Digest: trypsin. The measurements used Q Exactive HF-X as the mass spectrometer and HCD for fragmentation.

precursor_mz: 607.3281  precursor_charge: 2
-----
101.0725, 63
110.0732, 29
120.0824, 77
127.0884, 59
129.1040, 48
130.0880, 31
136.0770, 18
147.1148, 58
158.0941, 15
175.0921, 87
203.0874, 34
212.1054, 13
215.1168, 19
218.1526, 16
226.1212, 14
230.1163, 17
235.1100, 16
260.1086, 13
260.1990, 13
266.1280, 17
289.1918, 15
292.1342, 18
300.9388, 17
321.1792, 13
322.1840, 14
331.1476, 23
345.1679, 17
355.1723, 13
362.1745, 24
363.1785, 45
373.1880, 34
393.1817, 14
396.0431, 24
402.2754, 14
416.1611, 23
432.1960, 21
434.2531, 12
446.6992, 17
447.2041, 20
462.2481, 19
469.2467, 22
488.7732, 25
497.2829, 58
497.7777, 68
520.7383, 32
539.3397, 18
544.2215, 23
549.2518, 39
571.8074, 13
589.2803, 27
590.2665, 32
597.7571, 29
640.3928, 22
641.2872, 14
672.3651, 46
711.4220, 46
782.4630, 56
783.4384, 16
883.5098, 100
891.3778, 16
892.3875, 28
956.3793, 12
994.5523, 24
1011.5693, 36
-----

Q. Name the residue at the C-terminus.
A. K (lysine).

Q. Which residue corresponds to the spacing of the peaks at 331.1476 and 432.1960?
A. Gap 101.0484: threonine (T), residue mass 101.0477.

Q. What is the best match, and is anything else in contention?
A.
#1 AMQTAATHLAAK (near certain, 99%)

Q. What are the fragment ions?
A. y(1) at 147.1148; y(2) at 218.1526; y(3) at 289.1918; y(4) at 402.2754; y(5) at 539.3397; y(7) at 711.4220; y(8) at 782.4630; y(9) at 883.5098; y(10) at 1011.5693; y(11)++ at 571.8074; b(2) at 203.0874; b(3) at 331.1476; b(4) at 432.1960; y(1)-H2O at 129.1040; y(1)-NH3 at 130.0880; y(10)-NH3 at 994.5523; y(10)-H2O++ at 497.2829; y(10)-NH3++ at 497.7777; a(2) at 175.0921; Q immonium at 101.0725; H immonium at 110.0732
Probable second peptide in the scan: DYHQPGEEIK (2+, m/z 608.29): y(2) at 260.1990; b(3) at 416.1611; b(4) at 544.2215; y(6) at 672.3651; b(8) at 956.3793